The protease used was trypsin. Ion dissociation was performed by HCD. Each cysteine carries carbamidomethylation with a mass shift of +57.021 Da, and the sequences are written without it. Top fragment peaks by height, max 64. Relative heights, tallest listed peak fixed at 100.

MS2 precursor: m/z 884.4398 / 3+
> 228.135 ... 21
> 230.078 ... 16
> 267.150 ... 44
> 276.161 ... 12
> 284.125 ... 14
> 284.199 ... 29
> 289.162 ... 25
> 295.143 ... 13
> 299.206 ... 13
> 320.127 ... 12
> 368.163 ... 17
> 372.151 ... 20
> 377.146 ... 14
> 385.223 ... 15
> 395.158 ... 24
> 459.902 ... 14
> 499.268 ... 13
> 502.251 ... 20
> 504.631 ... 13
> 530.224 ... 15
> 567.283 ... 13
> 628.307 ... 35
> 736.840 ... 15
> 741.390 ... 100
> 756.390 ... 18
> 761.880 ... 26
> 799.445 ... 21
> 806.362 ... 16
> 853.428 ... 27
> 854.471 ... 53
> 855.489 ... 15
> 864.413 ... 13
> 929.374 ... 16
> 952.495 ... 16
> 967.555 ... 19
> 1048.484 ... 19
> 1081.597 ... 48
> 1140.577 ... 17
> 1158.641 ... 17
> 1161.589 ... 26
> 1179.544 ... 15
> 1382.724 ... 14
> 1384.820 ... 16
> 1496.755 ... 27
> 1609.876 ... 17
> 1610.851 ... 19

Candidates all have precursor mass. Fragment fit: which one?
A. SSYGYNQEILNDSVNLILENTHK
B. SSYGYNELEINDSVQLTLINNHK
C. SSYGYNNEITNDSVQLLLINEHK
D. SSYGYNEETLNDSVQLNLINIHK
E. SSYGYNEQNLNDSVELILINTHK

Answer: A
Matched b and y ions stand at 12 for A, 1 for B, 1 for C, 1 for D and 4 for E.

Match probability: 0.99
What each peak is: [(228.135, "int LN"), (230.078, "int ND"), (267.150, "y2-NH3"), (320.127, "b3-H2O"), (372.151, "int NQE"), (377.146, "b4-H2O"), (385.223, "y3"), (395.158, "b4"), (499.268, "y4"), (628.307, "y5"), (741.390, "y6"), (854.471, "y7"), (929.374, "b8"), (967.555, "y8"), (1081.597, "y9"), (1382.724, "y12"), (1496.755, "y13"), (1609.876, "y14")]